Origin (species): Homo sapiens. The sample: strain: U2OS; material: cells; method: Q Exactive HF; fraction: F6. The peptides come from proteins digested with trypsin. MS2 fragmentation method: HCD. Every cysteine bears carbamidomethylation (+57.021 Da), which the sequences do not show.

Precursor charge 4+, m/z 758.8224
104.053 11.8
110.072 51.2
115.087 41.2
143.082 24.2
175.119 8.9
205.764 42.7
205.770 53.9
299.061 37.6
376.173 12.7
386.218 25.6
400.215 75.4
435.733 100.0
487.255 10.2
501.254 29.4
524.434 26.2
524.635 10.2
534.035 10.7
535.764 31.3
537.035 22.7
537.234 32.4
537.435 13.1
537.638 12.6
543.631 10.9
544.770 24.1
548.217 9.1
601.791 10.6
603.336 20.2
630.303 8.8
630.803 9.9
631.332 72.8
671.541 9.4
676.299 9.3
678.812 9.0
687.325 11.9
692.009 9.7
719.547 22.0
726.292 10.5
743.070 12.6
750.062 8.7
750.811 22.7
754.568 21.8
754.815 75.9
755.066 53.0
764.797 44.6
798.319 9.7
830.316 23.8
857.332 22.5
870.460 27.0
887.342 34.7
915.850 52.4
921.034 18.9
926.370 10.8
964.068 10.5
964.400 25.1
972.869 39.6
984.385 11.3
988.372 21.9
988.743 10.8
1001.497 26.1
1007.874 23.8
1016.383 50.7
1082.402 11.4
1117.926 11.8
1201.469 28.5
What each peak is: 175.119 is y1 | 726.292 is y6 | 857.332 is y7 | 988.372 is y8 | 764.797 is y13^2 | 830.316 is y14^2 | 887.342 is y15^2 | 915.850 is y16^2 | 972.869 is y17^2 | 1016.383 is y18^2 | 1201.469 is y22^2 | 926.370 is y25^3 | 964.068 is y26^3 | 143.082 is b2 | 631.332 is b6 | 400.215 is b8^2 | 870.460 is b9 | 435.733 is b9^2 | 1001.497 is b10 | 501.254 is b10^2 | 544.770 is b11^2 | 601.791 is b12^2 | 630.303 is b13^2 | 687.325 is b14^2 | 798.319 is y14-CH4SO^2 | 984.385 is y18-CH4SO^2 | 1007.874 is y18-NH3^2 | 535.764 is b11-H2O^2 | 678.812 is b14-NH3^2 | 115.087 is a2 | 603.336 is a6 | 754.568 is prec-NH3^4 | 376.173 is int(THH) | 104.053 is imm M | 110.072 is imm H | 630.803 is b13^2 M+1 | 754.815 is prec-NH3^4 M+1 | 755.066 is prec-NH3^4 M+2 | 964.400 is y26^3 M+1
Call: AALTHHPAAMSNGNMNTMGHMMEM[Oxidation]MGSR
Match confidence: low
Alternatives: AALTHHPAAMSNGNMNTMGHMMEMM[Oxidation]GSR, low
Source protein: Cyclic AMP-responsive element-binding protein 5 (CREB5, Q02930)
Position in protein: 238-265
Protein's organism: Homo sapiens